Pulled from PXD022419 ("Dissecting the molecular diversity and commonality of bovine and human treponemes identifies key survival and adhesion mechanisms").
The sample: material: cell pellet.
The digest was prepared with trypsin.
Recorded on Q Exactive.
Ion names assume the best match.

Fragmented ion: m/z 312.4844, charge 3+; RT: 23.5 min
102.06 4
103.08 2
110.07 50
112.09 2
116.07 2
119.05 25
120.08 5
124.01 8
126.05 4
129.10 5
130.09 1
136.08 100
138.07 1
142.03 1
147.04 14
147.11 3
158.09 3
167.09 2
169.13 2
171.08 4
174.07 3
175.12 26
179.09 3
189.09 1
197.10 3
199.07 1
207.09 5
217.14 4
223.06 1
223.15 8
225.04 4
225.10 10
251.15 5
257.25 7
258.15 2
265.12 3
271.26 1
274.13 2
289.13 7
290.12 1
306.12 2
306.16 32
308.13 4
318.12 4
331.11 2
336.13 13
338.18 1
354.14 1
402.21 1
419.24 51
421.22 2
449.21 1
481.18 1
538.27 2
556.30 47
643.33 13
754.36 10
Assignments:
175.12  y1 +R
306.16  y2 +M
419.24  y3 +I
556.30  y4 +H
643.33  y5 +S
158.09  y1-NH3
289.13  y2-NH3
402.21  y3-NH3
754.36  y6-H2O
265.12  a2
197.10  int SH-CO
207.09  int SH-H2O
223.15  int HI-CO
225.10  int SH
251.15  int HI
336.13  int ESH-H2O
338.18  int SHI
354.14  int ESH
102.06  Imm-E
110.07  Imm-H
112.09  Imm-R-NH3
136.08  Imm-Y
Candidate sequences: {"YESHIMR": "confident"}
Mods: none
Explained intensity: 76%
Bonds covered: 5 of 6
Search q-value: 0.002
Protein: Metallo-beta-lactamase (HMPREF9195_01613, A0AA87NR17)
Precursor neutral mass: 934.431 Da
Order not fixed by the main ion series: Y1-E2